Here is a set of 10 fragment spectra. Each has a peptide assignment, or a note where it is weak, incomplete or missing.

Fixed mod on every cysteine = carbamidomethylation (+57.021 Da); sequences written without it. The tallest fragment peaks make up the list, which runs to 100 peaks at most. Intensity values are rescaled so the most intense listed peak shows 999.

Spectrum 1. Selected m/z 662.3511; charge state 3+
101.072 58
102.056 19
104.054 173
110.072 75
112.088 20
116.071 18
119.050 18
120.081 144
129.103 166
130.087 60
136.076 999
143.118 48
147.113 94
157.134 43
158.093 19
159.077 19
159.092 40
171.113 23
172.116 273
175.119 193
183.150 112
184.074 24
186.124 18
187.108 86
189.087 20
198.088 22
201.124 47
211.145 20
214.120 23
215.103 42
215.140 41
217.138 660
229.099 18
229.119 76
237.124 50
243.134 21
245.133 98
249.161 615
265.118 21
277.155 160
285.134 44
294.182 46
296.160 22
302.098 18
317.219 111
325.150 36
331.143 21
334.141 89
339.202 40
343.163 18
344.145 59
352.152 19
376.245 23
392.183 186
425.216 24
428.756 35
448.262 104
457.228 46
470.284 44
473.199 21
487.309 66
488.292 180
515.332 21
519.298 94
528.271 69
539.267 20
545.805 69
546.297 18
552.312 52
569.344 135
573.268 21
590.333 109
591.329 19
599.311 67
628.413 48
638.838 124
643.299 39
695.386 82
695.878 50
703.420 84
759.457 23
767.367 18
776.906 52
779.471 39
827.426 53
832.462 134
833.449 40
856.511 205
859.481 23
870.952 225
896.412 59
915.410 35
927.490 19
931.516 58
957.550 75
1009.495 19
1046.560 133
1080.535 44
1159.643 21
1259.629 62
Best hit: HFGMVAGGTGITPMLQVIR
ID confidence: 0.90
Molecular formula: C88H145N25O23S2
Error: -3.6 ppm
Neutral mass: 1984.031 Da
Ions assigned: y7 856.511, y1 175.119, imm M 104.054, imm F 120.081, imm H 110.072, y8 957.550, imm Q 101.072, y5 628.413, b2 285.134, y8-H2O++ 470.284, b6 643.299, y7++ 428.756, b10 915.410, y6 759.457, y4 515.332, b4 473.199, imm R-NH3 112.088, y1-NH3 158.093

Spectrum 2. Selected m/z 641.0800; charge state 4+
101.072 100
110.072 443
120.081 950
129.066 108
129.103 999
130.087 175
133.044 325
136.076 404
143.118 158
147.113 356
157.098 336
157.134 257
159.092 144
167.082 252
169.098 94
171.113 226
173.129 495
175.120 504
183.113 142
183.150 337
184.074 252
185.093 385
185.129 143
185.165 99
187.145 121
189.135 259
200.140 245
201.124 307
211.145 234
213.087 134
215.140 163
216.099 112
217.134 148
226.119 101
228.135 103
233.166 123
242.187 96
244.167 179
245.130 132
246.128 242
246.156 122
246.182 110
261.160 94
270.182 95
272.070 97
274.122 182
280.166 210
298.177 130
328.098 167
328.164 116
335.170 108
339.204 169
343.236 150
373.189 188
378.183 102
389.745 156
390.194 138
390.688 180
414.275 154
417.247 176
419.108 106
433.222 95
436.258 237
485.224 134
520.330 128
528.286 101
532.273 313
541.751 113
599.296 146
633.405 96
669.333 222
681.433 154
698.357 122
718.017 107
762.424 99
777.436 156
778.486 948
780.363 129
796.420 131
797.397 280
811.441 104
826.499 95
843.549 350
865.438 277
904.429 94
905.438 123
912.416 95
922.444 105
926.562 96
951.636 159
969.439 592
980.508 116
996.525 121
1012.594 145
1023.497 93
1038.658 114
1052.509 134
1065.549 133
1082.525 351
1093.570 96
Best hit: not identified
Neutral mass: 2560.291 Da

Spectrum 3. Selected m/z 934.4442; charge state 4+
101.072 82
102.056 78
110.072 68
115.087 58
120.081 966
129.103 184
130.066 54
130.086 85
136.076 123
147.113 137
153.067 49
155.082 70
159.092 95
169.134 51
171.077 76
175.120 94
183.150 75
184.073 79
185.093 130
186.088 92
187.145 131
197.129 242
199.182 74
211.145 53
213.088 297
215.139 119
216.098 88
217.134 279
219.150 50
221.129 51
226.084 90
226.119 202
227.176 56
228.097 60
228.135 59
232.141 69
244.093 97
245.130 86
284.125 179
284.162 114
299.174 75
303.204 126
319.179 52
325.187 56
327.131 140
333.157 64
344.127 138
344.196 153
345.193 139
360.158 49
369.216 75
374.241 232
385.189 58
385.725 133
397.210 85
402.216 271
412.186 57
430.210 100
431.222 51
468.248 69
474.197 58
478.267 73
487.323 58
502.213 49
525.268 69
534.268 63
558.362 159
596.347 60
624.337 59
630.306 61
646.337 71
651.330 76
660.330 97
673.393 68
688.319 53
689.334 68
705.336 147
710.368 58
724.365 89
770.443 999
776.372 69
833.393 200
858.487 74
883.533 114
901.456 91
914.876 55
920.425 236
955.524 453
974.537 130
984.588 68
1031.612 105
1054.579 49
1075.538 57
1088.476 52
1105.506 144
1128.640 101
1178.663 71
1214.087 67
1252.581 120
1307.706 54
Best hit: ITFPDMWTNTCCSHPLNLANETGSTLPDAIAGVK isolated at M+3
ID confidence: 0.55
Lower-ranked matches: ITFPDMWTNTCCSHPLNLAN(deam)ETGSTLPDAIAGVK isolated at M+2, 0.10; ITFPDMWTNTCCSHPLN(deam)LANETGSTLPDAIAGVK isolated at M+2, 0.10; ITFPDMWTN(deam)TCCSHPLNLANETGSTLPDAIAGVK isolated at M+2, 0.10
The 1 Da shift has two readings: isotope or deamidation.
Neutral mass: 3733.748 Da (M+3 peak)
Ions assigned (top candidate): y8 770.443, imm F 120.081, b2-H2O 197.129, y4 374.241, y1-H2O 129.103, internal-PDA 284.125, y6 558.362, b3-H2O 344.196, b6 705.336, internal-PDM 344.127, y1 147.113, y8++ 385.725, a2 187.145, y3 303.204, b2 215.139, y9 883.533, y12 1128.640, imm W 159.092, internal-LPDA 397.210, y1-NH3 130.086, imm E 102.056, internal-NLA 299.174, internal-PDAIA 468.248, internal-PDAIAG 525.268, imm H 110.072, y7 673.393, y10 984.588, internal-AGV 228.135, y5 487.323, internal-PLN 325.187, b9-H2O 1088.476, y11-NH3 1054.579, internal-FPD 360.158

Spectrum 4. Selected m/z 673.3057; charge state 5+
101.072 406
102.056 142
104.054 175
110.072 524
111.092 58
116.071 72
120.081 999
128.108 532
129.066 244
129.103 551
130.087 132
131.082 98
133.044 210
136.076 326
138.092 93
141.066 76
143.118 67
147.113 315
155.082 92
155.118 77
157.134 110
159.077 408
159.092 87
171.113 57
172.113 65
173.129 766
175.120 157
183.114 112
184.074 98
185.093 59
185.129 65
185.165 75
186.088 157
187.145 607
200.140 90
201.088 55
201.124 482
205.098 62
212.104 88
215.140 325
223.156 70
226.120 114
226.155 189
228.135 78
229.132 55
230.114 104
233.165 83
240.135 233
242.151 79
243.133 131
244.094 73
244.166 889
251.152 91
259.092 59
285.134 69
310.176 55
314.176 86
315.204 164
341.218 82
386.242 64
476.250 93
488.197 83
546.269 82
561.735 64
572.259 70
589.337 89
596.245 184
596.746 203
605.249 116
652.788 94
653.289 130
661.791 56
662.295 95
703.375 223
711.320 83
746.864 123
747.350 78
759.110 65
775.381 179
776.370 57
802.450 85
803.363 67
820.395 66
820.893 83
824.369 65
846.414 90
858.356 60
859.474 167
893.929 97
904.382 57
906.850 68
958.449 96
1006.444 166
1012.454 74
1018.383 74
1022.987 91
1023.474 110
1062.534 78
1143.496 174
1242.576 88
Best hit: VTGAGADNKEDCVEEFFHLVHCATQCAAPK isolated at M+1
ID confidence: 0.80
Lower-ranked matches: VTGAGADN(deam)KEDCVEEFFHLVHCATQCAAPK, 0.15
The 1 Da shift has two readings: isotope or deamidation.
Neutral mass: 3361.492 Da (M+1 peak)
Ions assigned (top candidate): imm F 120.081, y2 244.166, a2 173.129, y1-H2O 129.103, imm H 110.072, b2 201.124, imm Q 101.072, y1 147.113, b3-H2O 240.135, imm C(cam) 133.044, y2-H2O 226.155, y7 775.381, y10 1143.496, y9 1006.444, y3 315.204, internal-GAG 186.088, imm E 102.056, y1-NH3 130.087, y29^5 653.289, y13++ 746.864, b2-H2O 183.114, internal-TGA 230.114, y15++ 893.929, y16++ 958.449, y17++ 1022.987, y8 846.414, y11 1242.576, internal-TGA-H2O 212.104, y14++ isotope 820.893, y5 546.269, internal-GAD 244.094, b7 572.259, y14++ 820.395, y4 386.242

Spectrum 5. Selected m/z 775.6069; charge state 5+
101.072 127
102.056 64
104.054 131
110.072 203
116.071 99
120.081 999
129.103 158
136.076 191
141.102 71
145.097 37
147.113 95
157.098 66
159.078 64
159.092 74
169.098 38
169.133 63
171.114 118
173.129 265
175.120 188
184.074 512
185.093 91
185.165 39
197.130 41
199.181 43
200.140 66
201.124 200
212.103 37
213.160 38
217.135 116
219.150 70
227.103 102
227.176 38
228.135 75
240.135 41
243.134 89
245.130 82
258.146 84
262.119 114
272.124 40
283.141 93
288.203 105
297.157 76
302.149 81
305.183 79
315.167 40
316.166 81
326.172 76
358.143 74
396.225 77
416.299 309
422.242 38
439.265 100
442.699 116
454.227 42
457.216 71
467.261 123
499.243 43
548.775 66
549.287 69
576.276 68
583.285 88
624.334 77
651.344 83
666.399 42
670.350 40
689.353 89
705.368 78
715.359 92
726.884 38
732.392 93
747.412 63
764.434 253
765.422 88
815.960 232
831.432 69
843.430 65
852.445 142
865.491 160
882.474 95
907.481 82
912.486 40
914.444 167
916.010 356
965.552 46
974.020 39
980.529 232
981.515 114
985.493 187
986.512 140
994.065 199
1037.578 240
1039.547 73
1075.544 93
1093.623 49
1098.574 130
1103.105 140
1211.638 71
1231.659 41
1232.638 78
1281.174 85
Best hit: LSNPSYGDLNHLVSAVMSGVTVSLRFPGQLNSDLRK isolated at M+2
ID confidence: 0.55
Lower-ranked matches: LSNPSYGDLN(deam)HLVSAVMSGVTVSLRFPGQLNSDLRK isolated at M+1, 0.30
The 1 Da shift has two readings: isotope or deamidation.
Neutral mass: 3872.998 Da (M+2 peak)
Ions assigned (top candidate): imm F 120.081, y16++ 916.010, y3 416.299, a2 173.129, y19++ 1037.578, y14++ 815.960, imm H 110.072, b2 201.124, y18++ 994.065, imm Y 136.076, y15++ 865.491, y1-H2O 129.103, y20++ 1103.105, imm M 104.054, imm Q 101.072, y1 147.113, internal-PGQ 283.141, y6 732.392, y24++ 1281.174, internal-VSA 258.146, internal-FPG 302.149, internal-PGQL 396.225, b3-H2O 297.157, y3-NH3++ 200.140, y17++ 965.552, b5 499.243, internal-VSA-H2O 240.135, y23++ 1231.659, b3 315.167

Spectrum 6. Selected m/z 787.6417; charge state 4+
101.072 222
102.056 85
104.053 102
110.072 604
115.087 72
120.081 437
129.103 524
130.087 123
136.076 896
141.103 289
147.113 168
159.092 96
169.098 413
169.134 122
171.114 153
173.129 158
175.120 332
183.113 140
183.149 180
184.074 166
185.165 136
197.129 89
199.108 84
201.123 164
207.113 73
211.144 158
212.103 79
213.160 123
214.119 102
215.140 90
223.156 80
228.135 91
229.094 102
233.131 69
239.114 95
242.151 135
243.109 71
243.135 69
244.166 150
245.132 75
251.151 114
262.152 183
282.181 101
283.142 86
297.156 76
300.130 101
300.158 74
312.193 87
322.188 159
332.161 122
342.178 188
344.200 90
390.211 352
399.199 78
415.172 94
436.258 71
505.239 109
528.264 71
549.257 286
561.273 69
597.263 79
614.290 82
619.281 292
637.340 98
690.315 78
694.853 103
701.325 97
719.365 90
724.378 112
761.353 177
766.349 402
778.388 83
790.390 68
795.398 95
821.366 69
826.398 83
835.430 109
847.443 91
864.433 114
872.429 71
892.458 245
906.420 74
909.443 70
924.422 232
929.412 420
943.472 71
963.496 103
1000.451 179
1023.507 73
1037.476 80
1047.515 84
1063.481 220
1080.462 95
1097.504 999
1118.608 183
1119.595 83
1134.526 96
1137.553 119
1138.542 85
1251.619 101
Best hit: MKETAEAYLGGTVNNAVVTVPAYFNDSQR isolated at M+2
ID confidence: 0.75
Lower-ranked matches: MKETAEAYLGGTVN(deam)NAVVTVPAYFNDSQR isolated at M+1, 0.05; MKETAEAYLGGTVNN(deam)AVVTVPAYFNDSQR isolated at M+1, 0.05
The 1 Da shift has two readings: isotope or deamidation.
Neutral mass: 3146.538 Da (M+2 peak)
Ions assigned (top candidate): y9 1097.504, imm Y 136.076, imm F 120.081, y7 929.412, y6 766.349, y3 390.211, y1 175.120, y5 619.281, y9++ 549.257, b8 924.422, imm Q 101.072, y8 1000.451, b7 761.353, internal-PAY 332.161, y4 505.239, imm M 104.053, internal-NNA 300.130, b11-NH3 1134.526, internal-LGG 228.135, imm E 102.056, b6 690.315, internal-VNNA 399.199, b5 561.273

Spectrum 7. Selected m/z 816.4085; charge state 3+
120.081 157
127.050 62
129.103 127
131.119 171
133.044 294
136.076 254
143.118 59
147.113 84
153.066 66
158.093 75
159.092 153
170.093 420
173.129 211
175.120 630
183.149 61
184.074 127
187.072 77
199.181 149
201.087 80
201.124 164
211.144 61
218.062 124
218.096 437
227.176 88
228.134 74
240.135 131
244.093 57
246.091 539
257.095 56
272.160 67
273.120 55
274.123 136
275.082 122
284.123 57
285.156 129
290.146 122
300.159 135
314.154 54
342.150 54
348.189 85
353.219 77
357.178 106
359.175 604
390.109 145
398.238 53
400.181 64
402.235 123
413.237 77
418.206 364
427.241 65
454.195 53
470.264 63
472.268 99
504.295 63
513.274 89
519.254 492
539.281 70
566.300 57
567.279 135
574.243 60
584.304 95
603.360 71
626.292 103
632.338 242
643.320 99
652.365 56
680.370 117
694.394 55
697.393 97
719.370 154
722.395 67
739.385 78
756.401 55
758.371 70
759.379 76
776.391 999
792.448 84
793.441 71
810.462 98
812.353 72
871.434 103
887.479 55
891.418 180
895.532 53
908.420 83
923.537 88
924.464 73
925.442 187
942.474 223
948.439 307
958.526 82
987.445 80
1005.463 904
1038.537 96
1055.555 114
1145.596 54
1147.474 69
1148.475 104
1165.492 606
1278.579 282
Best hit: NMILNGIDALIICGGDGSLTGADR isolated at M+1
ID confidence: 0.99
Molecular formula: C101H172N30O36S2
Neutral mass: 2446.204 Da (M+1 peak)
Ions assigned: y8 776.391, y11 1005.463, y1 175.120, y12 1165.492, b3 359.175, b2 246.091, y5 519.254, a2 218.096, y4 418.206, y10 948.439, imm C(cam) 133.044, y13 1278.579, y6 632.338, b9 942.474, internal-SL-CO 173.129, b9-NH3 925.442, y9 891.418, internal-SL 201.124, y7 719.370, internal-IL-CO 199.181, internal-CGGD 390.109, internal-IC 274.123, internal-LNG 285.156, internal-CG 218.062, y2 290.146, internal-CGG 275.082, b10 1055.555, internal-GIDA 357.178, y12-NH3 1148.475, b6-NH3 626.292, b8 871.434, b6 643.320, b10-NH3 1038.537, internal-IL 227.176, y11-H2O 987.445, b7-NH3 739.385, internal-DA 187.072, internal-IDAL 413.237, y1-NH3 158.093, internal-LN 228.134, b9-H2O 924.464, y12-H2O 1147.474, internal-LTG 272.160, internal-NGID 400.181, y12-H2O++ 574.243, internal-GAD 244.093, b7 756.401, y2-NH3 273.120, b3-NH3 342.150, internal-ILNG 398.238

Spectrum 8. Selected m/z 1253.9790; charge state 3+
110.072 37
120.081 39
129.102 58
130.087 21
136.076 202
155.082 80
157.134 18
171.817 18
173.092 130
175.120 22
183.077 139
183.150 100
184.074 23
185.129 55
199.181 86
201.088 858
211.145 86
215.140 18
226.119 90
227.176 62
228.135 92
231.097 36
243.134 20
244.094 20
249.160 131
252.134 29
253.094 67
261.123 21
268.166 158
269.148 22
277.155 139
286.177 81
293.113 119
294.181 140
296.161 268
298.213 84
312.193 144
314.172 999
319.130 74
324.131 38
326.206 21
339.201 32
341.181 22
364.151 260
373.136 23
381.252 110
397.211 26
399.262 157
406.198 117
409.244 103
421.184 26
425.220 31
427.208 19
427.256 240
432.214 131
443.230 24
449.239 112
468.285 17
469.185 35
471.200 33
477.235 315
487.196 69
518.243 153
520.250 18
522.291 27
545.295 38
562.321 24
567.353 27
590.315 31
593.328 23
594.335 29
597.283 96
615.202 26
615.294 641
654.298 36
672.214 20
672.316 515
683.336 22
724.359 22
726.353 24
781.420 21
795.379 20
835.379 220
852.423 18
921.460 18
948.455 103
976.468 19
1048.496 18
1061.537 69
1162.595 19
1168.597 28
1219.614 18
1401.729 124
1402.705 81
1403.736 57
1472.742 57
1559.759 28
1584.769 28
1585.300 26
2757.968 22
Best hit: EAIIYPLTMPQ(deam)LYSHGGTLLSAPSGVLLYGPPGCGK isolated at M+1
ID confidence: 0.45
Lower-ranked matches: EAIIYPLTMPQLYSHGGTLLSAPSGVLLYGPPGCGK isolated at M+2, 0.45
The 1 Da shift has two readings: isotope or deamidation.
Neutral mass: 3758.915 Da (M+1 peak)
Ions assigned (top candidate): b3 314.172, b2 201.088, y6 615.294, y7 672.316, b3-H2O 296.161, b4 427.256, y8 835.379, imm Y 136.076, a4 399.262, y5 518.243, internal-PLT 312.193, internal-PLT-H2O 294.181, b2-H2O 183.077, internal-IY 277.155, internal-IY-CO 249.160, a2 173.092, y14 1401.729, internal-Q(deam)LY 406.198, b4-H2O 409.244, y9 948.455, internal-PL-CO 183.150, internal-PL 211.145, internal-II-CO 199.181, internal-AII 298.213, a3 286.177, internal-GP 155.082, y10 1061.537, internal-II 227.176, y1-H2O 129.102, y15 1472.742, internal-AI 185.129, imm H 110.072, internal-PPGCG 469.185, b5 590.315, internal-GPP 252.134, y16 1559.759, internal-PSGVLL 567.353, y31++ 1585.300, y4 421.184, internal-PLTM 443.230, a5 562.321, internal-PSGV 341.181, internal-YP 261.123, y1-NH3 130.087, internal-Q(deam)L 243.134, internal-LT 215.140, internal-AI-CO 157.134, b23-NH3++ 1219.614

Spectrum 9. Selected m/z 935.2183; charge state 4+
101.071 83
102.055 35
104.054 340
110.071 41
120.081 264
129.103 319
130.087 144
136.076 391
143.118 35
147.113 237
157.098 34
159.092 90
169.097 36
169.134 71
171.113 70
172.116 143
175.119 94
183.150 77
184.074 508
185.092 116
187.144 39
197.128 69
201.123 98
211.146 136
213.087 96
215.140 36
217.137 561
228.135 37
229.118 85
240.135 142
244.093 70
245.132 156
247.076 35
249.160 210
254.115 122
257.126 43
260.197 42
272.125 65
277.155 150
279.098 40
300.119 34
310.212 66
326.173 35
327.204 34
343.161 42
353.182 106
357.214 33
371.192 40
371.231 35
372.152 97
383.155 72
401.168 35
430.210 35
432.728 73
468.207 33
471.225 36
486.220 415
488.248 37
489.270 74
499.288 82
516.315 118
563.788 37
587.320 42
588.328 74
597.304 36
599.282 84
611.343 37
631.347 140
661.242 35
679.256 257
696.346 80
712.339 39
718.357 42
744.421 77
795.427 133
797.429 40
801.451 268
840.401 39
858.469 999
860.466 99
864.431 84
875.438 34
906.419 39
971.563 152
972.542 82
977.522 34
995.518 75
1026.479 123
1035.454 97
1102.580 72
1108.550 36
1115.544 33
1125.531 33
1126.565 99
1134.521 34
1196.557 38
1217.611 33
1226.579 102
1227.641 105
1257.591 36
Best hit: MLPSSVDPLVSLMMVEKVPDSTYDMIGGLDQQIK isolated at M+1
ID confidence: 0.90
Molecular formula: C163H270N38O53S4
Neutral mass: 3736.844 Da (M+1 peak)
Ions assigned: y8 858.469, a2 217.137, internal-PSSVD 486.220, imm Y 136.076, imm M 104.054, y1-H2O 129.103, y7 801.451, internal-PDSTYD 679.256, y1 147.113, b2 245.132, y9 971.563, y1-NH3 130.087, y5 631.347, internal-PSS-H2O 254.115, y4 516.315, b11 1126.565, internal-DQQ 372.152, imm Q 101.071, y4-NH3 499.288, y6 744.421, y18-H2O++ 995.518, y10 1102.580, internal-PLV 310.212, internal-PSS 272.125, y2 260.197, internal-GGLD 343.161, internal-PSSV 371.192, b7-H2O 712.339, internal-IGG 228.135, b11-H2O 1108.550, b6-H2O 597.304, imm E 102.055, internal-PDST 401.168, internal-DPL 326.173, y3-NH3 371.231, internal-PDS 300.119, internal-VEK 357.214, y11 1217.611

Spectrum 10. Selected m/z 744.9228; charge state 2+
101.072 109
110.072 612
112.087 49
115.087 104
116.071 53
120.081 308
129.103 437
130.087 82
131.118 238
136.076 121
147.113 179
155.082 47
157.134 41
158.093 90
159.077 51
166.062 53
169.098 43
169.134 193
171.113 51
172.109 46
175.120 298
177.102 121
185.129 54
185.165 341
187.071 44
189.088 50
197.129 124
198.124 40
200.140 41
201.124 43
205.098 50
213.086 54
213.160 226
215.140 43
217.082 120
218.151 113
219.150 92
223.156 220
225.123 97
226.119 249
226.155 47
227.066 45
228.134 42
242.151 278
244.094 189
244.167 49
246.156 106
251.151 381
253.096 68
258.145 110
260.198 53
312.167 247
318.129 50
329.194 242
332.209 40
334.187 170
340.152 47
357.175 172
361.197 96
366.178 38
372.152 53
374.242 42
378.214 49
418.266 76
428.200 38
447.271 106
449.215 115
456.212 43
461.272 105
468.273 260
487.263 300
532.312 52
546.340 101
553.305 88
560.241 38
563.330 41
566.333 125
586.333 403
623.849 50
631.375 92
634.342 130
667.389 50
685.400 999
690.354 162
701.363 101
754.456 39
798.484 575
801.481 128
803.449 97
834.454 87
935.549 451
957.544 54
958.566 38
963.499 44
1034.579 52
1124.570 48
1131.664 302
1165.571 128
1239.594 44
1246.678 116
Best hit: LQDPVHIVVGTPGR isolated at M+1
ID confidence: 0.99
Molecular formula: C66H110N20O19
Neutral mass: 1487.831 Da (M+1 peak)
Ions assigned: y7 685.400, imm H 110.072, y8 798.484, y9 935.549, y6 586.333, internal-HI 251.151, internal-IV-CO 185.165, y11 1131.664, y5 487.263, y1 175.120, b2 242.151, y9++ 468.273, y3-NH3 312.167, y3 329.194, internal-IV 213.160, internal-HI-CO 223.156, internal-PV-CO 169.134, internal-QD 244.094, b3 357.175, internal-PVH 334.187, b6 690.354, y11++ 566.333, internal-PV 197.129, y12 1246.678, internal-DPVH 449.215, internal-VGT 258.145, imm Q 101.072, internal-PVHI 447.271, internal-PVHIV 546.340, b2-NH3 225.123, b7 803.449, y1-NH3 158.093, b5 553.305, internal-DP 213.086, internal-GT 159.077, y12++ 623.849, y7-H2O 667.389, imm R-NH3 112.087, b3-NH3 340.152, internal-PG 155.082

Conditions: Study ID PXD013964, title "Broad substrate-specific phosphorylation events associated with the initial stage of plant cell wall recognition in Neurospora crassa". organism=Neurospora crassa. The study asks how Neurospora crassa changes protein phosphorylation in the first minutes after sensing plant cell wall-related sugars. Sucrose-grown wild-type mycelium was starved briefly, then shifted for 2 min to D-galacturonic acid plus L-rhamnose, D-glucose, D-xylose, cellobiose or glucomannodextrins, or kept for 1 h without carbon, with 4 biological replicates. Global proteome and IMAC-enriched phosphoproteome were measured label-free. The sample: strain: FGSC 2489; genotype: wild type; medium: Vogel's salts, pre-grown on 2% sucrose; treatment: cellobiose; dose: 0.5%; time: 2 minute. The peptides come from proteins digested with trypsin. Instrument for these spectra: Q Exactive.